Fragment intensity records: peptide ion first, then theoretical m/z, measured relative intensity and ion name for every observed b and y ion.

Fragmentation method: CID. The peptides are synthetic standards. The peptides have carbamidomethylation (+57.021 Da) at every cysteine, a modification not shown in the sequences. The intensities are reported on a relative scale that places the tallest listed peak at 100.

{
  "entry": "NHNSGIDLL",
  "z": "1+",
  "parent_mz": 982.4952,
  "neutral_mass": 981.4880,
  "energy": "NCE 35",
  "masses": [366.152, 453.184, 473.297, 510.206, 530.318, 617.350, 623.290, 731.393, 738.317, 851.401, 868.452],
  "heights": [5, 5, 1, 4, 1, 3, 32, 15, 42, 100, 10],
  "ion": ["b(3)+", "b(4)+", "y(4)+", "b(5)+", "y(5)+", "y(6)+", "b(6)+", "y(7)+", "b(7)+", "b(8)+", "y(8)+"]
}

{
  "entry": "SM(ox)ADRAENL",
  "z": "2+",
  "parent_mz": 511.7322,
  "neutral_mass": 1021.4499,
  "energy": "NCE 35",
  "masses": [235.075, 246.145, 289.124, 306.112, 324.642, 359.180, 375.187, 389.163, 394.698, 421.139, 446.185, 446.225, 468.216, 577.240, 602.326, 648.277, 717.353, 777.320, 788.390, 891.362, 935.425],
  "heights": [20, 27, 1, 5, 1, 1, 5, 7, 1, 5, 100, 100, 5, 10, 5, 14, 10, 68, 60, 11, 1],
  "ion": ["b(2)+", "y(2)+", "b(5)++", "b(3)+", "b(6)++", "y(6)++", "y(3)+", "b(7)++", "y(7)++", "b(4)+", "b(8)++", "y(4)+", "y(8)++", "b(5)+", "y(5)+", "b(6)+", "y(6)+", "b(7)+", "y(7)+", "b(8)+", "y(8)+"]
}

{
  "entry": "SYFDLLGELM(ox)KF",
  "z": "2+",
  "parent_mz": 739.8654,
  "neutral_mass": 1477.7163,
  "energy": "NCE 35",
  "masses": [251.103, 370.686, 427.228, 483.770, 513.198, 541.284, 554.301, 626.282, 683.343, 696.349, 739.366, 740.365, 796.388, 853.449, 925.430, 966.533, 1038.514, 1081.560, 1185.550, 1228.628, 1313.645, 1391.692],
  "heights": [1, 1, 3, 2, 29, 1, 69, 66, 45, 1, 21, 30, 28, 100, 53, 27, 29, 40, 76, 39, 18, 1],
  "ion": ["b(2)+", "y(6)++", "y(7)++", "y(8)++", "b(4)+", "y(9)++", "y(4)+", "b(5)+", "y(5)+", "y(11)++", "b(6)+", "y(6)+", "b(7)+", "y(7)+", "b(8)+", "y(8)+", "b(9)+", "y(9)+", "b(10)+", "y(10)+", "b(11)+", "y(11)+"]
}

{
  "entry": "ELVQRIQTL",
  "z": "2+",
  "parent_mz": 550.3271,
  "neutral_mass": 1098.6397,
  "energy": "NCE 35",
  "masses": [233.150, 243.134, 315.700, 342.202, 361.208, 379.730, 429.264, 434.256, 470.261, 474.292, 484.780, 626.362, 630.393, 739.446, 758.452, 857.520, 867.505, 968.552, 970.604],
  "heights": [83, 20, 1, 12, 29, 4, 34, 9, 32, 12, 100, 14, 45, 41, 52, 29, 83, 6, 3],
  "ion": ["y(2)+", "b(2)+", "y(5)++", "b(3)+", "y(3)+", "y(6)++", "y(7)++", "b(7)++", "b(4)+", "y(4)+", "b(8)++", "b(5)+", "y(5)+", "b(6)+", "y(6)+", "y(7)+", "b(7)+", "b(8)+", "y(8)+"]
}

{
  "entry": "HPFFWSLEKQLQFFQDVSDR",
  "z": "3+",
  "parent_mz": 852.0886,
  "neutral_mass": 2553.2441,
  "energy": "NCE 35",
  "masses": [290.146, 296.140, 360.170, 377.178, 382.187, 433.704, 458.229, 476.246, 529.256, 571.267, 586.798, 591.273, 627.809, 650.827, 691.839, 707.369, 715.335, 719.332, 755.886, 771.399, 802.367, 820.407, 844.933, 866.400, 915.451, 918.467, 920.465, 1013.469, 1013.505, 1040.010, 1044.494, 1089.544, 1133.060, 1141.527, 1172.589, 1254.611, 1300.647, 1382.670, 1413.731, 1510.765, 1541.790, 1639.807, 1688.858, 1835.927, 1839.924],
  "heights": [2, 1, 1, 16, 1, 1, 3, 49, 1, 4, 2, 25, 3, 2, 9, 9, 7, 27, 21, 10, 2, 8, 1, 57, 7, 6, 16, 100, 100, 16, 18, 9, 3, 41, 9, 29, 1, 7, 3, 2, 1, 1, 1, 1, 1],
  "ion": ["y(2)+", "y(5)++", "y(6)++", "y(3)+", "b(3)+", "y(7)++", "b(7)++", "y(4)+", "b(4)+", "y(9)++", "b(9)++", "y(5)+", "y(10)++", "b(10)++", "y(11)++", "b(11)++", "b(5)+", "y(6)+", "y(12)++", "b(12)++", "b(6)+", "y(13)++", "b(13)++", "y(7)+", "b(7)+", "b(14)++", "y(15)++", "y(8)+", "y(16)++", "b(16)++", "b(8)+", "b(17)++", "b(18)++", "y(9)+", "b(9)+", "y(10)+", "b(10)+", "y(11)+", "b(11)+", "y(12)+", "b(12)+", "y(13)+", "b(13)+", "b(14)+", "y(15)+"]
}

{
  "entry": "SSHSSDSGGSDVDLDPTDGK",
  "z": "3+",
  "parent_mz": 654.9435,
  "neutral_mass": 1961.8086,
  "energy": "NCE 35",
  "masses": [200.085, 204.134, 259.134, 301.114, 312.130, 316.648, 319.161, 373.141, 373.190, 399.162, 401.652, 420.209, 430.703, 445.168, 480.238, 486.194, 502.681, 517.262, 552.215, 581.267, 601.221, 609.729, 609.778, 632.289, 638.289, 666.271, 681.805, 688.253, 723.784, 739.318, 745.275, 745.373, 772.311, 782.834, 802.296, 822.835, 826.350, 860.400, 880.348, 889.328, 908.859, 938.396, 959.468, 1004.355, 1074.495, 1103.424, 1161.527, 1218.451, 1218.548, 1331.535, 1446.562, 1564.661],
  "heights": [1, 1, 2, 1, 1, 1, 2, 2, 2, 1, 3, 2, 4, 4, 8, 2, 43, 51, 75, 4, 13, 65, 65, 62, 6, 25, 4, 3, 74, 2, 38, 38, 2, 1, 6, 4, 1, 100, 19, 5, 2, 1, 12, 18, 4, 4, 1, 2, 2, 1, 1, 1],
  "ion": ["b(4)++", "y(2)+", "y(5)++", "b(6)++", "b(3)+", "y(6)++", "y(3)+", "b(8)++", "y(7)++", "b(4)+", "b(9)++", "y(4)+", "y(8)++", "b(10)++", "y(9)++", "b(5)+", "b(11)++", "y(5)+", "b(12)++", "y(11)++", "b(6)+", "b(13)++", "y(12)++", "y(6)+", "y(13)++", "b(14)++", "y(14)++", "b(7)+", "b(15)++", "y(15)++", "b(8)+", "y(7)+", "b(16)++", "y(16)++", "b(9)+", "b(17)++", "y(17)++", "y(8)+", "b(18)++", "b(10)+", "b(19)++", "y(19)++", "y(9)+", "b(11)+", "y(10)+", "b(12)+", "y(11)+", "b(13)+", "y(12)+", "b(14)+", "b(15)+", "y(16)+"]
}

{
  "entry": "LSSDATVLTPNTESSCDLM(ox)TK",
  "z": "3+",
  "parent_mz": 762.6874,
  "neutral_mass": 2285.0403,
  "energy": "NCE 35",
  "masses": [248.160, 288.155, 312.157, 392.172, 395.196, 403.182, 435.688, 474.219, 479.204, 508.280, 575.267, 594.250, 623.307, 651.271, 674.336, 699.797, 783.338, 787.420, 806.863, 856.398, 870.370, 888.467, 906.921, 942.440, 957.402, 985.520, 999.953, 1043.469, 1086.444, 1099.563, 1187.492, 1200.611, 1301.535, 1329.653, 1398.588, 1416.685, 1499.635, 1612.719],
  "heights": [5, 2, 2, 4, 9, 14, 6, 24, 13, 18, 31, 6, 17, 11, 68, 100, 23, 59, 33, 50, 60, 40, 21, 10, 53, 12, 2, 36, 15, 11, 1, 4, 3, 2, 2, 1, 1, 1],
  "ion": ["y(2)+", "b(3)+", "y(5)++", "y(6)++", "y(3)+", "b(4)+", "y(7)++", "b(5)+", "y(8)++", "y(4)+", "b(6)+", "y(10)++", "y(5)+", "y(11)++", "b(7)+", "y(12)++", "y(6)+", "b(8)+", "y(14)++", "y(15)++", "y(7)+", "b(9)+", "y(16)++", "y(17)++", "y(8)+", "b(10)+", "y(18)++", "y(19)++", "y(9)+", "b(11)+", "y(10)+", "b(12)+", "y(11)+", "b(13)+", "y(12)+", "b(14)+", "y(13)+", "y(14)+"]
}

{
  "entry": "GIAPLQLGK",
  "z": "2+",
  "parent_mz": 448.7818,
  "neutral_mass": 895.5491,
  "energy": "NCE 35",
  "masses": [147.113, 171.113, 204.134, 242.150, 279.684, 317.218, 328.211, 339.203, 363.729, 420.271, 452.287, 558.361, 580.345, 655.414, 693.429, 726.451, 750.451],
  "heights": [1, 34, 3, 35, 1, 3, 28, 1, 76, 1, 1, 2, 2, 100, 4, 75, 1],
  "ion": ["y(1)+", "b(2)+", "y(2)+", "b(3)+", "y(5)++", "y(3)+", "y(6)++", "b(4)+", "y(7)++", "y(8)++", "b(5)+", "y(5)+", "b(6)+", "y(6)+", "b(7)+", "y(7)+", "b(8)+"]
}